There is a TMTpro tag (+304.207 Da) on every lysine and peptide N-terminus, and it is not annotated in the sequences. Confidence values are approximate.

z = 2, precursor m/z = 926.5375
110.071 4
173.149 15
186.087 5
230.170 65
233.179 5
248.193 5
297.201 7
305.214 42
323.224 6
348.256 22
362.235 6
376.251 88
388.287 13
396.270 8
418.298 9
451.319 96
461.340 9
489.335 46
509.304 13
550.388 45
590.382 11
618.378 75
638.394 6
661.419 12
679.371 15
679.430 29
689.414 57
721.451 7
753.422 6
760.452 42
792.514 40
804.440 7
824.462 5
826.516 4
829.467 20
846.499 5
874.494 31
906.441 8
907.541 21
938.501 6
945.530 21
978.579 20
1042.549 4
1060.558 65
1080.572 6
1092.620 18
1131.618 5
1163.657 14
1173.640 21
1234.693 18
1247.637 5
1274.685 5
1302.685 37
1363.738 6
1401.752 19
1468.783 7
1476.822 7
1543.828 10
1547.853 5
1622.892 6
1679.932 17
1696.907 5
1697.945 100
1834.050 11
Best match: ALEAANADLEVK
Certainty: 0.99
Modifications: only the fixed ones | Monoisotopic mass: 1851.0599 Da | Share of listed intensity explained: 69% | Protein: Keratin, type I cytoskeletal 13 (Krt13, P08730) | Protein positions: 116-127 | Species: Mus musculus | Precursor neutral mass: 1851.060 Da | Residues the ladder does not order: none
Peak annotations:
186.087,internal AN
305.214,cleaved tag
348.256,a1
376.251,b1
451.319,y1
461.340,a2
489.335,b2
550.388,y2
590.382,a3
618.378,b3
661.419,y3-H2O
679.430,y3
689.414,b4
760.452,b5
792.514,y4
846.499,a6
874.494,b6
907.541,y5
945.530,b7
978.579,y6
1042.549,b8-H2O
1060.558,b8
1092.620,y7
1163.657,y8
1173.640,b9
1234.693,y9
1274.685,a10
1302.685,b10
1363.738,y10
1401.752,b11
1476.822,y11

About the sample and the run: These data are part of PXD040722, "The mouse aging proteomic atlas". Source organism: Mus musculus. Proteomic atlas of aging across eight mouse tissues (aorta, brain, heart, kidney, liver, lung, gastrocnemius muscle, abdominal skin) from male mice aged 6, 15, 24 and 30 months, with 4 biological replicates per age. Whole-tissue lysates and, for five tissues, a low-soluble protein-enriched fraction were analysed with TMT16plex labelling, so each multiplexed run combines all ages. Sample details: strain: C57BL/6J; genotype: wild type; mixed in run: ages 6, 15, 24 and 30 months. The peptides come from proteins digested with trypsin. Instrument | Orbitrap Fusion Lumos.